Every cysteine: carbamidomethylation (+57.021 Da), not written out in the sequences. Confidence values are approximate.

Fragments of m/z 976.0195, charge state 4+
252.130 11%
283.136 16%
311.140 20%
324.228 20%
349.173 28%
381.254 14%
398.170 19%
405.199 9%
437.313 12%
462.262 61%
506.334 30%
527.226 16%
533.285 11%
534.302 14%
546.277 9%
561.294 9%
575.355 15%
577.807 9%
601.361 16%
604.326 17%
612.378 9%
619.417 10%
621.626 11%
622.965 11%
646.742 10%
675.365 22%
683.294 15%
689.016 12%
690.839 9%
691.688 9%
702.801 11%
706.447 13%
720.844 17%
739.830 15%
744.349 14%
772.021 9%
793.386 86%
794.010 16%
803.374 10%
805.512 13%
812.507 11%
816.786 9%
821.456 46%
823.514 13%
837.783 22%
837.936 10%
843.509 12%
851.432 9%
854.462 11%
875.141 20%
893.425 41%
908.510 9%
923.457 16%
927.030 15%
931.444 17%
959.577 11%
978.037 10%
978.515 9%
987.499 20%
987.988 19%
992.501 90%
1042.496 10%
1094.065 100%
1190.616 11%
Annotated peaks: 349.173: y3, 462.262: y4, 533.285: y5, 604.326: y6, 893.425: y9, 992.501: y10, 311.140: b2, 398.170: b3, 793.386: b13^2, 987.499: b16^2, 527.226: b4-H2O, 324.228: internal LPL, 437.313: internal LPLI
Proposed peptides: {"YFSFPGELLMRMLQM[Oxidation]LVLPLIISSLVTGMAALDSK": 0.40, "YFSFPGELLM[Oxidation]RMLQMLVLPLIISSLVTGMAALDSK": 0.25, "YFSFPGELLMRM[Oxidation]LQMLVLPLIISSLVTGMAALDSK": 0.20}
Protein: Excitatory amino acid transporter 1 (Slc1a3, P24942)
Residues: 80-114
Organism: Rattus norvegicus
Neutral mass: 3900.049 Da

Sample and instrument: The biological source of the sample is Rattus norvegicus. Recorded for this sample: strain: Sprague-Dawley; material: dorsal hippocampus CA1; extract: K27 polyubiquitin immunoprecipitation; sex: female. Enzymatic digestion was performed using trypsin. Mass spectrometer used: Bruker Daltonics timsTOF series.